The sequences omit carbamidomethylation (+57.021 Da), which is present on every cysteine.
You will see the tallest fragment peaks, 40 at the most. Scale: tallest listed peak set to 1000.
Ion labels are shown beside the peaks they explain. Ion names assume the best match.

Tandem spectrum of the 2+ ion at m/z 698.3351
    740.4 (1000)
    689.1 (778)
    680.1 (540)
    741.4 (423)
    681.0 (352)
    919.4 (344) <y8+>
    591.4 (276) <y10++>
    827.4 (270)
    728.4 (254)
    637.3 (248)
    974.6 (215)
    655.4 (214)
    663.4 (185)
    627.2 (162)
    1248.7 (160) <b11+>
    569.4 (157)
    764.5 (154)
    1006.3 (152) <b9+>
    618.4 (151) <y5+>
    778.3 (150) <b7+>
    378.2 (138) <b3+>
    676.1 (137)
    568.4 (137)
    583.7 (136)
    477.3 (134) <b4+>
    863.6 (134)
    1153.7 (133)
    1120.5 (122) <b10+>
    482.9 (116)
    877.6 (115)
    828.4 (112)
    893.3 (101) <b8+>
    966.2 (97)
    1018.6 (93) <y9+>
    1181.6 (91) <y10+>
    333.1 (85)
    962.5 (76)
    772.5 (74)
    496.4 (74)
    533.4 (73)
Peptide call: DVYVTEADLNKE - very strong, 99%
Mods: none; Mass error: -0.6 ppm; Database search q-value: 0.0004; Observed mass: 1394.656 Da

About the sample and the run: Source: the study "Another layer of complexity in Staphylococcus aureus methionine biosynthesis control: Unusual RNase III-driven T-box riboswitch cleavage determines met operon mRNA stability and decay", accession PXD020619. The sample originates from Staphylococcus aureus subsp. aureus str. Newman. Recorded for this sample: strain: Newman; material: cells; medium: chemically defined medium without methionine; treatment: methionine addition after methionine deprivation; dose: 10 mM methionine. Digestion enzyme: trypsin. Fragment masses are of low resolution, good to about 0.5 m/z.